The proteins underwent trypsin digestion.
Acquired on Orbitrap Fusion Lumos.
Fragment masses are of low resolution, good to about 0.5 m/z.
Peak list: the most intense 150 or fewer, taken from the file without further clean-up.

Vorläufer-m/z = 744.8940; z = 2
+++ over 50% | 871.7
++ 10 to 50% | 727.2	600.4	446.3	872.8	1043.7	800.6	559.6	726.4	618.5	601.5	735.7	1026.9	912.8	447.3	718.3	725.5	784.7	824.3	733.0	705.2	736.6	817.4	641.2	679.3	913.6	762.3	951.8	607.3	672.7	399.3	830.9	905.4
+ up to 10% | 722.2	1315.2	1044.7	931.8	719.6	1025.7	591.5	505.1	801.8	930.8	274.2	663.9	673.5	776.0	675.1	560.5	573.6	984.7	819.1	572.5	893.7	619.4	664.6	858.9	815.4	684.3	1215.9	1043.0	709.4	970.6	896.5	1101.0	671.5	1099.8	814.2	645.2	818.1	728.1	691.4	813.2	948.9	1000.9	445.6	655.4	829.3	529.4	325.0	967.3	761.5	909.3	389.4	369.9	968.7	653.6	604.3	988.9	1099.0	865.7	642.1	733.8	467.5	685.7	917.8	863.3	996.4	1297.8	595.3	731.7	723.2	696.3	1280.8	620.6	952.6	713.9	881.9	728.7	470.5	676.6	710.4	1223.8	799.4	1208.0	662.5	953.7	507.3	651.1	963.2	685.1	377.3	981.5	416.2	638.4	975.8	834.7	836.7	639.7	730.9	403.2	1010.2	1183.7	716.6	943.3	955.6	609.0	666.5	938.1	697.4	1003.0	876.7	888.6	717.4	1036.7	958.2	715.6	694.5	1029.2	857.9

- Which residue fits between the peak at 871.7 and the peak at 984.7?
  The gap amounts to 113.0; the matching residue is leucine or isoleucine (L/I) at residue mass 113.1.

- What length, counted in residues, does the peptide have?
  13 residues in total.

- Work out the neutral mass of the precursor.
  Subtract 1.00728 from the m/z and multiply the result by 2: 1487.773 Da.

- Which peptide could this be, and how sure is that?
  - EFNNIAQILGDVR	secure

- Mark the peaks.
  y2 at 274.2 | y3 at 389.4 | y4 at 446.3 | b4 at 505.1 | y5 at 559.6 | y5 iso1 at 560.5 | b5-H2O at 600.4 | b5 at 618.5 | b5 iso1 at 619.4 | y6 at 672.7 | y7 at 800.6 | b7 at 817.4 | y8 at 871.7 | y8 iso1 at 872.8 | y9 at 984.7 | b9-H2O at 1025.7 | b9 at 1043.7 | b9 iso1 at 1044.7 | b12-NH3 at 1297.8